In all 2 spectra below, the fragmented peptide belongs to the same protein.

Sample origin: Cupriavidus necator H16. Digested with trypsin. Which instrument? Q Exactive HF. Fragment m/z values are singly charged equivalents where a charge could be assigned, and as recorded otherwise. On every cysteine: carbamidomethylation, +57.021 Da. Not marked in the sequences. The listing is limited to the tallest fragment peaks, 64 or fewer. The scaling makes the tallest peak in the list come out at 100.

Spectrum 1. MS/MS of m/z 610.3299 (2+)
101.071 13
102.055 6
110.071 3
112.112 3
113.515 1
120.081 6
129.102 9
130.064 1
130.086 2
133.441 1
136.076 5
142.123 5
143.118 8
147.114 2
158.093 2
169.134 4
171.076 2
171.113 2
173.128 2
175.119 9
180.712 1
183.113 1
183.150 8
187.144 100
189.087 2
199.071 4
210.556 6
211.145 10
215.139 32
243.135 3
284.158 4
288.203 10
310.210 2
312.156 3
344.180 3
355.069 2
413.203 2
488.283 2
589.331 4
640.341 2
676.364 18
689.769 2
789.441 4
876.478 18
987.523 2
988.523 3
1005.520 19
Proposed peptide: TLESLSTAELR
Confidence: 99%
Labelled peaks:
101.071 13 ?
102.055 6 imm(E)
110.071 3 ?
112.112 3 ?
113.515 1 ?
120.081 6 ?
129.102 9 ?
130.064 1 ?
130.086 2 ?
133.441 1 ?
136.076 5 ?
142.123 5 ?
143.118 8 ?
147.114 2 ?
158.093 2 y1-NH3
169.134 4 ?
171.076 2 internal ST-H2O
171.113 2 ?
173.128 2 ?
175.119 9 y1
180.712 1 ?
183.113 1 ?
183.150 8 ?
187.144 100 a2
189.087 2 internal ST
199.071 4 ?
210.556 6 ?
211.145 10 ?
215.139 32 b2
243.135 3 internal LE
284.158 4 ?
288.203 10 y2
310.210 2 ?
312.156 3 ?
344.180 3 b3
355.069 2 ?
413.203 2 b4-H2O
488.283 2 y4
589.331 4 y5
640.341 2 ?
676.364 18 y6
689.769 2 ?
789.441 4 y7
876.478 18 y8
987.523 2 ?
988.523 3 ?
1005.520 19 y9

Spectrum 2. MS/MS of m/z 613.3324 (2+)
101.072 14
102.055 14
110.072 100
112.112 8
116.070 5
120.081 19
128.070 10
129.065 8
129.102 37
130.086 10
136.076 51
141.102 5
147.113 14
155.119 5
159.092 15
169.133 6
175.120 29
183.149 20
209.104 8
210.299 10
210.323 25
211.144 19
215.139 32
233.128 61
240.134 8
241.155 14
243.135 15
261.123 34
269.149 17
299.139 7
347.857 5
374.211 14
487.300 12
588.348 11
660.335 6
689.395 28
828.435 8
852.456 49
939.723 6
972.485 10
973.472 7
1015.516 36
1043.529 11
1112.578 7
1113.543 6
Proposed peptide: IPYYTTIAGAR
Confidence: 99%
Labelled peaks:
101.072 14 ?
102.055 14 ?
110.072 100 ?
112.112 8 ?
116.070 5 ?
120.081 19 ?
128.070 10 ?
129.065 8 ?
129.102 37 ?
130.086 10 ?
136.076 51 imm(Y)
141.102 5 ?
147.113 14 ?
155.119 5 ?
159.092 15 ?
169.133 6 ?
175.120 29 y1
183.149 20 a2
209.104 8 ?
210.299 10 ?
210.323 25 ?
211.144 19 b2
215.139 32 ?
233.128 61 ?
240.134 8 ?
241.155 14 ?
243.135 15 ?
261.123 34 ?
269.149 17 ?
299.139 7 ?
347.857 5 ?
374.211 14 b3
487.300 12 y5
588.348 11 y6
660.335 6 ?
689.395 28 y7
828.435 8 ?
852.456 49 b7
939.723 6 ?
972.485 10 ?
973.472 7 ?
1015.516 36 y9
1043.529 11 ?
1112.578 7 y10
1113.543 6 ?

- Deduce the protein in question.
  Carbamoyl phosphate synthase large chain (carB2, Q0K8Y0).

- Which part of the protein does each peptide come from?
  TLESLSTAELR (482-492), IPYYTTIAGAR (1047-1057).

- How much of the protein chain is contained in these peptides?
  22 of 1082 amino acid residues (2%).